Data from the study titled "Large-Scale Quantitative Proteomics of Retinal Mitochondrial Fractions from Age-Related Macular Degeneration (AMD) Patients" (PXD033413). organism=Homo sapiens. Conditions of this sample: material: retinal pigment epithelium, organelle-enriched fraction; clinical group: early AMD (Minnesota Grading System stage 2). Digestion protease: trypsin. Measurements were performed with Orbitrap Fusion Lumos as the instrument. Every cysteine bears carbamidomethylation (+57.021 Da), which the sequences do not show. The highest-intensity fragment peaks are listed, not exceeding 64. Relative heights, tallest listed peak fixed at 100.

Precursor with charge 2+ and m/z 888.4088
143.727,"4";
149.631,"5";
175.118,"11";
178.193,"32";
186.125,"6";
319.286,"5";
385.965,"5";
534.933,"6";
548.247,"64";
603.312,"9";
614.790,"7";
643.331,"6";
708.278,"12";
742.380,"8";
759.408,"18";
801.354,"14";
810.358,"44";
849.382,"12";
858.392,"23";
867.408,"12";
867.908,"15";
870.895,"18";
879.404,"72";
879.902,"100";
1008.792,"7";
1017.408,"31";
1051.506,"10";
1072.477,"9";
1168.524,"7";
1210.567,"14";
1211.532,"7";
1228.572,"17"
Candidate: FREDCPPDREELGR 90%
Theoretical neutral mass: 1774.8057 Da | Intensity explained: 62% | Backbone bonds with an ion: 5 of 13 | From protein: FAD-linked sulfhydryl oxidase ALR (GFER, P55789) | Protein positions: 91-104 | Protein's organism: Homo sapiens | Measured neutral mass: 1774.803 Da | Stretches of unproven order: F1-D4, P6-D8, E10-G13
Peak identities: 175.12 [y1]; 548.25 [b4]; 603.31 [y5]; 614.79 [y10++]; 708.28 [b5]; 742.38 [y6-NH3]; 759.41 [y6]; 801.35 [b13++]; 879.40 [parent-H2O++]; 879.90 [parent-NH3++]; 1017.41 [b8]; 1210.57 [y10-H2O]; 1228.57 [y10]